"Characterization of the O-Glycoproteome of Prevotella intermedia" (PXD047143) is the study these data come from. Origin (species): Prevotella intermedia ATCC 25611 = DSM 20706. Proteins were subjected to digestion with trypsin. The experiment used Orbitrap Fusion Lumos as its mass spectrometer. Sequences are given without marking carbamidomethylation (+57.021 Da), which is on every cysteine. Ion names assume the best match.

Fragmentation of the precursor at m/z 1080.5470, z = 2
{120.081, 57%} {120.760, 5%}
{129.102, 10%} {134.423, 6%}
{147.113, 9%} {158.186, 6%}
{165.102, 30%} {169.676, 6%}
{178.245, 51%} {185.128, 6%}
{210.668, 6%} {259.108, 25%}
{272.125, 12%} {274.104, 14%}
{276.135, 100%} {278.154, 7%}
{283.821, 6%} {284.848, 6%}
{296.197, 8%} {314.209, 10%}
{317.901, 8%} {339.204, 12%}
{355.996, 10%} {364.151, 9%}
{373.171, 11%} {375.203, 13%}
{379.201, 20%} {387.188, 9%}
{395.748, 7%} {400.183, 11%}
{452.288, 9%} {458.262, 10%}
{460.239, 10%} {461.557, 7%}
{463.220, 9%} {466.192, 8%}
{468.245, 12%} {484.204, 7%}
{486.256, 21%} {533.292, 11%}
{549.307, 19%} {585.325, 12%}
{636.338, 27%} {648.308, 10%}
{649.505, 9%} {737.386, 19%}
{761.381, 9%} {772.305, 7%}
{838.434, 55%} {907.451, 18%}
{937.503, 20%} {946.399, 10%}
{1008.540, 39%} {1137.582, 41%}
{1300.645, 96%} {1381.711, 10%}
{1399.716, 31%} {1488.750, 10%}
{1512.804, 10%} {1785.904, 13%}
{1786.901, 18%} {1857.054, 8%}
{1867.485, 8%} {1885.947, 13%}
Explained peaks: 147.113: y1 | 278.154: y2 | 379.201: y3 | 549.307: y5 | 636.338: y6 | 737.386: y7 | 838.434: y8 | 937.503: y9 | 1008.540: y10 | 1137.582: y11 | 1300.645: y12 | 1399.716: y13 | 1512.804: y14 | 1785.904: y17 | 276.135: b2 | 375.203: b3 | 761.381: b7 | 129.102: y1-18 | 1381.711: y13-18 | 259.108: b2-17 | 272.125: internal-VGD | 274.104: internal-GDT | 296.197: internal-TLV-18 | 314.209: internal-TLV | 364.151: internal-YEA | 373.171: internal-VGDT | 387.188: internal-GDTL | 400.183: internal-QVGD | 463.220: internal-VYEA | 120.081: imm. F | 1786.901: y17 iso1
Peptide: FQVGDTLVYEAVTTSGITMK
Conf.: very strong
PTMs: none; Cleavages seen: 15 of 19; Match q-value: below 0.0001; Residues whose order the peaks leave open: F1-Q2, G4-T6, G16-I17